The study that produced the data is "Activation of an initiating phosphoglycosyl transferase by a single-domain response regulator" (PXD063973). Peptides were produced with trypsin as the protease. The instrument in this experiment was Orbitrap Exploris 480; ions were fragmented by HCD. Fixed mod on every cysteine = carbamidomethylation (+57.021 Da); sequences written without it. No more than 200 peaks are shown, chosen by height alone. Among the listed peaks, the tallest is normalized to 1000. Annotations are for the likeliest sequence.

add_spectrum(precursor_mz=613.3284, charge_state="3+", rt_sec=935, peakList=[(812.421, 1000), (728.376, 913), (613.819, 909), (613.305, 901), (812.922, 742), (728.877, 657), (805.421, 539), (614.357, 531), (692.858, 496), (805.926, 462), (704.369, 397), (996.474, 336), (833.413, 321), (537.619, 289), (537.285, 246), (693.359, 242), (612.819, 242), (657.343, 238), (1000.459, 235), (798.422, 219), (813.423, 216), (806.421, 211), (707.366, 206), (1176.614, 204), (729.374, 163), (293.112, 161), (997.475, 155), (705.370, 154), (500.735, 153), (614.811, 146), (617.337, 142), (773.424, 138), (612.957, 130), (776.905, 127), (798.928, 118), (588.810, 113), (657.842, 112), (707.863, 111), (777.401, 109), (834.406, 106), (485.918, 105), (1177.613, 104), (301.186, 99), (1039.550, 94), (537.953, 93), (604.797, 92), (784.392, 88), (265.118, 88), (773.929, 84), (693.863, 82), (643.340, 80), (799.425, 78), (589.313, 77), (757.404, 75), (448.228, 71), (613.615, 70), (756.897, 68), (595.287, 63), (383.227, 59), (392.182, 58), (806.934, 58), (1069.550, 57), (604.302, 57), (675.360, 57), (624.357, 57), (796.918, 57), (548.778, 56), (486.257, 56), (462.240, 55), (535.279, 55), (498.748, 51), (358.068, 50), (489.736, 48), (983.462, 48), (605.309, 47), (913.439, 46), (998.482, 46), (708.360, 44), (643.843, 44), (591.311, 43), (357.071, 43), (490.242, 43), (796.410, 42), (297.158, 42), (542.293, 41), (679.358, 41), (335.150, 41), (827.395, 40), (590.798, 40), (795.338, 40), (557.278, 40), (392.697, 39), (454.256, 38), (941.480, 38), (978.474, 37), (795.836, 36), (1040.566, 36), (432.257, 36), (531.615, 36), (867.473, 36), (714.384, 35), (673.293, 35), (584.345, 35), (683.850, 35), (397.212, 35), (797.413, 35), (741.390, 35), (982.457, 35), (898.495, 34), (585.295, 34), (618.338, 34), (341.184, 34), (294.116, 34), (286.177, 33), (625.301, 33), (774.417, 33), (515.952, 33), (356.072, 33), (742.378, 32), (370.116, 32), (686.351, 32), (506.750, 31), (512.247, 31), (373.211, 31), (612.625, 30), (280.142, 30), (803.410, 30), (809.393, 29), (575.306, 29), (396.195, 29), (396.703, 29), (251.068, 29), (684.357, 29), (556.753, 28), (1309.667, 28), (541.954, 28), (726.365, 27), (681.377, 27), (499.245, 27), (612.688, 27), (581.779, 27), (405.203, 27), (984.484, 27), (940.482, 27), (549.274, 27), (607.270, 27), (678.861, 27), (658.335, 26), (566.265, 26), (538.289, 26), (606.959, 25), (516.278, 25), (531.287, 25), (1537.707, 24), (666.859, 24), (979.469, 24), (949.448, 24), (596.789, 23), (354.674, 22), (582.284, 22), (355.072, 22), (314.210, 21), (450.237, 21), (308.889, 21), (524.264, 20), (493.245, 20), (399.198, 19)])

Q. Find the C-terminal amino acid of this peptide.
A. V, that is, valine.

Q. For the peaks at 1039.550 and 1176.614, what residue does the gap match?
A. A gap of 137.064 fits histidine (H), residue mass 137.059.

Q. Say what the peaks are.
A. internal HAA 280.14, y3 286.18, internal TIV 314.21, b7-H2O²⁺ 354.67, y4 383.23, b8-H2O²⁺ 405.20, b9-NH3²⁺ 462.24, b11²⁺ 588.81, b11²⁺+i 589.31, b6 625.30, b12²⁺ 657.34, b12²⁺+i 657.84, b13-H2O²⁺ 683.85, b13-H2O²⁺+i 684.36, b13²⁺ 692.86, b13²⁺+i 693.36, b13²⁺+2i 693.86, b7 726.37, b14²⁺ 728.38, b14²⁺+i 728.88, b14²⁺+2i 729.37, b15²⁺ 776.91, b15²⁺+i 777.40, b16-H2O²⁺ 803.41, b8-H2O 809.39, b16²⁺ 812.42, b16²⁺+i 812.92, b16²⁺+2i 813.42, b8 827.40, y9 898.50, b9 940.48, b10 1039.55, b11 1176.61, b11+i 1177.61

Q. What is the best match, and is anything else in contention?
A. RGQGPETTIVHHAAPAPV
Confidence: 99%
Alternatives: n/a

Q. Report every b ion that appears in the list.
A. b6, b7, b8, b9, b10, b11, b12, b13, b14, b15 and b16.

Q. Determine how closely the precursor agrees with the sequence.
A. Against the calculated m/z of 613.3271, the error is +2.1 ppm.

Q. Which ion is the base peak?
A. m/z 812.421 = b16²⁺; the first 16 residues (RGQGPETTIVHHAAPA), charge 2+.